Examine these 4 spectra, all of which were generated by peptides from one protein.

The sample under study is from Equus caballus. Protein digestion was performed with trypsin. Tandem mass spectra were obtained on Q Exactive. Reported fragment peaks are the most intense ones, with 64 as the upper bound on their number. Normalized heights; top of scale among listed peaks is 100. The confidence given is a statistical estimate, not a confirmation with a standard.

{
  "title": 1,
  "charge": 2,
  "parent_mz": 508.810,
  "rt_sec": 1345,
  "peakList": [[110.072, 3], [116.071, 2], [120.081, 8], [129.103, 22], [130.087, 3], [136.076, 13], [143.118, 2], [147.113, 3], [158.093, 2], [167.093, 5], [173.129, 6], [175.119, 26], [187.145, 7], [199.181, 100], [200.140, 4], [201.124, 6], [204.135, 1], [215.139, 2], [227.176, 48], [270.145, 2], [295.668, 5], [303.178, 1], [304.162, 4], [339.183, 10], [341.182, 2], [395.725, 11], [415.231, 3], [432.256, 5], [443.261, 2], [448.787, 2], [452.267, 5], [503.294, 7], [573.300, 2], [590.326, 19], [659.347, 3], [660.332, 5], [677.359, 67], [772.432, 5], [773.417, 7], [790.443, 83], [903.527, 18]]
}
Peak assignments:
- 175.119: y(1) +R
- 304.162: y(2) +E
- 432.256: y(3) +K
- 503.294: y(4) +A
- 590.326: y(5) +S
- 295.668: y(5)^2+
- 677.359: y(6) +S
- 339.183: y(6)^2+
- 790.443: y(7) +L
- 395.725: y(7)^2+
- 903.527: y(8) +L
- 452.267: y(8)^2+
- 227.176: b(2) +IL
- 158.093: y(1)-NH3
- 415.231: y(3)-NH3
- 573.300: y(5)-NH3
- 659.347: y(6)-H2O
- 660.332: y(6)-NH3
- 772.432: y(7)-H2O
- 773.417: y(7)-NH3
- 443.261: y(8)-H2O^2+
- 199.181: a(2)
- 173.129: internal-LS-CO
- 200.140: internal-AK
- 201.124: internal-LS
Putative peptide: ILLSSAKER - secure

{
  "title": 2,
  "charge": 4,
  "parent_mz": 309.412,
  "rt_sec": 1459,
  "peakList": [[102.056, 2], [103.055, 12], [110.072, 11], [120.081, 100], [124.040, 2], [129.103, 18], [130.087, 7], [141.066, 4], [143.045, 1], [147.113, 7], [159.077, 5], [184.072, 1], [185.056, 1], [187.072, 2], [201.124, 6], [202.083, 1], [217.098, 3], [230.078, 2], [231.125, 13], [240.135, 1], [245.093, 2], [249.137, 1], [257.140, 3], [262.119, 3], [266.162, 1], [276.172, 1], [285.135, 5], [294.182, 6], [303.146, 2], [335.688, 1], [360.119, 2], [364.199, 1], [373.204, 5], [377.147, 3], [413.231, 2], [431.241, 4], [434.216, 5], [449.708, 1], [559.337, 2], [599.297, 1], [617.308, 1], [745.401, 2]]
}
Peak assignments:
- 147.113: y(1) +K
- 294.182: y(2) +F
- 431.241: y(3) +H
- 559.337: y(4) +K
- 745.401: y(6) +GE
- 373.204: y(6)^2+
- 249.137: y(6)^3+
- 262.119: b(2) +FN
- 377.147: b(3) +D
- 129.103: y(1)-H2O
- 130.087: y(1)-NH3
- 276.172: y(2)-H2O
- 413.231: y(3)-H2O
- 335.688: y(5)-H2O^2+
- 364.199: y(6)-H2O^2+
- 245.093: b(2)-NH3
- 360.119: b(3)-NH3
- 159.077: internal-GE-CO
- 187.072: internal-GE
- 202.083: internal-ND-CO
- 230.078: internal-ND
- 257.140: internal-HF-CO
- 266.162: internal-KH
- 285.135: internal-HF
- 102.056: imm(E)
- 110.072: imm(H)
- 120.081: imm(F)
Putative peptide: FNDLGEKHFK - secure

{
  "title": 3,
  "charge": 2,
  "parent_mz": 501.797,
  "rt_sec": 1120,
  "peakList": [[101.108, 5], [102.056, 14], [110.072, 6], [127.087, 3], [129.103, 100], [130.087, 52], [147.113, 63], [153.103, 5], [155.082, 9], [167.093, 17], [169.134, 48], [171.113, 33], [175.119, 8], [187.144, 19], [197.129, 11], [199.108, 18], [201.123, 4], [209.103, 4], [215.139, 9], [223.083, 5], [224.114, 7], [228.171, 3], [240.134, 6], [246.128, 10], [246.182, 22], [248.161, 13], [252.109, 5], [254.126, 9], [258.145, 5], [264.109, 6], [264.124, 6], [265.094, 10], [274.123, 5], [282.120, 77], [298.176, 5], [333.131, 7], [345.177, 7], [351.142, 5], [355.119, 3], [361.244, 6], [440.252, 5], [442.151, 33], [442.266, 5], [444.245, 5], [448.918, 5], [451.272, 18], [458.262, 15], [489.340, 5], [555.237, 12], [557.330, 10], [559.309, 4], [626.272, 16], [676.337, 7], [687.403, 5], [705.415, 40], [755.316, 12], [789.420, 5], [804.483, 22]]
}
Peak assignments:
- 147.113: y(1) +K
- 248.161: y(2) +T
- 361.244: y(3) +I
- 489.340: y(4) +K
- 705.415: y(6) +SE
- 804.483: y(7) +V
- 451.272: y(8)^2+ +P
- 199.108: b(2) +TP
- 298.176: b(3) +V
- 129.103: y(1)-H2O
- 130.087: y(1)-NH3
- 687.403: y(6)-H2O
- 442.266: y(8)-H2O^2+
- 171.113: a(2)
- 345.177: internal-SEK
- 444.245: internal-VSEK
- 458.262: internal-SEKI
- 101.108: imm(K)
- 102.056: imm(E)
Putative peptide: TPVSEKITK - secure

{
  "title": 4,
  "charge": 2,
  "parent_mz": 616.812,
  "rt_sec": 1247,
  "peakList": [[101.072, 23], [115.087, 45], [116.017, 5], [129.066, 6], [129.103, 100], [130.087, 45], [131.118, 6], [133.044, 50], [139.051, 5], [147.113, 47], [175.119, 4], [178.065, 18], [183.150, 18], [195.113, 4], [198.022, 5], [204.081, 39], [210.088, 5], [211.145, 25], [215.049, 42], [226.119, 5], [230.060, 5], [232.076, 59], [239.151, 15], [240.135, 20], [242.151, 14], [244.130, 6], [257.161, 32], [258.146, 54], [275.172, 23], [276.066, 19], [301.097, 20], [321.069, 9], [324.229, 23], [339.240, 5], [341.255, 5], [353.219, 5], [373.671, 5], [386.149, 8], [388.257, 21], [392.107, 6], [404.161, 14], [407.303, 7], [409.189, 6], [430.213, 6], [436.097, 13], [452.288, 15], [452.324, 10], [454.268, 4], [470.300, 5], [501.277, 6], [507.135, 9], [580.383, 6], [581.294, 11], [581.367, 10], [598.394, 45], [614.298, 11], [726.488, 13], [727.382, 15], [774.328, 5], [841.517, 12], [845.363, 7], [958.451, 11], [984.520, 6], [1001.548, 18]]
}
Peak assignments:
- 147.113: y(1) +K
- 275.172: y(2) +Q
- 388.257: y(3) +L
- 598.394: y(5) +PL
- 726.488: y(6) +K
- 841.517: y(7) +D
- 1001.548: y(8) +C[Carbamidomethyl]
- 501.277: y(8)^2+
- 581.294: y(9)^2+ +C[Carbamidomethyl]
- 232.076: b(2) +AC[Carbamidomethyl]
- 392.107: b(3) +C[Carbamidomethyl]
- 507.135: b(4) +D
- 845.363: b(7) +KPL
- 958.451: b(8) +L
- 129.103: y(1)-H2O
- 130.087: y(1)-NH3
- 257.161: y(2)-H2O
- 258.146: y(2)-NH3
- 581.367: y(5)-NH3
- 984.520: y(8)-NH3
- 204.081: a(2)
- 324.229: internal-PLL
- 339.240: internal-KPL
- 404.161: internal-C[Carbamidomethyl]DK
- 436.097: internal-C[Carbamidomethyl]C[Carbamidomethyl]D
- 452.288: internal-PLLQ
- 452.324: internal-KPLL
- 454.268: internal-DKPL
- 101.072: imm(Q)
- 133.044: imm(C(cam))
Putative peptide: AC[Carbamidomethyl]C[Carbamidomethyl]DKPLLQK - secure

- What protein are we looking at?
  Albumin (ALB, P35747).

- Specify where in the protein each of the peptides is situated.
  FNDLGEKHFK (35-44), ILLSSAKER (212-220), ACCDKPLLQK (300-309), TPVSEKITK (490-498).

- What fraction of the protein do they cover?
  38 of 607 residues, which is 6%.